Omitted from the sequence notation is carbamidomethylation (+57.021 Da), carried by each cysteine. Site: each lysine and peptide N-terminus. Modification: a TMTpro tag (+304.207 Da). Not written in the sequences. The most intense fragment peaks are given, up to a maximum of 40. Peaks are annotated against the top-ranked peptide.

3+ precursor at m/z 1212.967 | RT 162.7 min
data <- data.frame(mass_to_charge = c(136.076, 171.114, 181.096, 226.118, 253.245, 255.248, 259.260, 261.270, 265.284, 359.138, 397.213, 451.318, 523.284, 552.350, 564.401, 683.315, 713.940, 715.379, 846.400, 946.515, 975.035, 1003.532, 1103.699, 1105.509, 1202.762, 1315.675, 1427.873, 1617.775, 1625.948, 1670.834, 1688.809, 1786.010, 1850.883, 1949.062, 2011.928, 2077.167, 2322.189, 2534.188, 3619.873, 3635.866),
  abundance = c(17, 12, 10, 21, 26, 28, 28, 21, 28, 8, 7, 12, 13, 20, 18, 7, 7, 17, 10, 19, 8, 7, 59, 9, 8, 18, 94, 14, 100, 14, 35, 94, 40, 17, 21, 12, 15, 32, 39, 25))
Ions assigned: 451.318 [y1 +K]; 564.401 [y2 +L]; 1103.699 [y7]; 552.350 [y7^2]; 1202.762 [y8 +V]; 1427.873 [y10 +PQ]; 1786.010 [y13 +CPT]; 1949.062 [y14 +Y]; 975.035 [y14^2]; 2322.189 [y19]; 946.515 [b6]; 1003.532 [b7 +G]; 1315.675 [b10 +PNT]; 1617.775 [b14]; 1688.809 [b15 +A]; 2534.188 [b22]; 226.118 [PQ internal]; 359.138 [CPT internal]; 523.284 [PTPQV internal]; 136.076 [Imm-Y]
Assignment: LLDGDQGPNTGGMGAYCPTPQVPTDLLLK [90%]
Modified residues: only the fixed ones | Theoretical neutral mass: 3635.8825 Da | Share of listed intensity explained: 54% | Backbone bonds with an ion: 11 of 28 | Measured neutral mass: 3635.879 Da | Order not fixed by the main ion series: L1-Q6, P8-T10, G11-G14, C17-T19, P20-Q21, P23-L27

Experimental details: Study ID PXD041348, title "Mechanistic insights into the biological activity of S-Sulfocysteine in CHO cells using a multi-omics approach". Sample origin: Cricetulus griseus. Protein digestion was performed with trypsin. For these measurements the instrument was timsTOF Pro.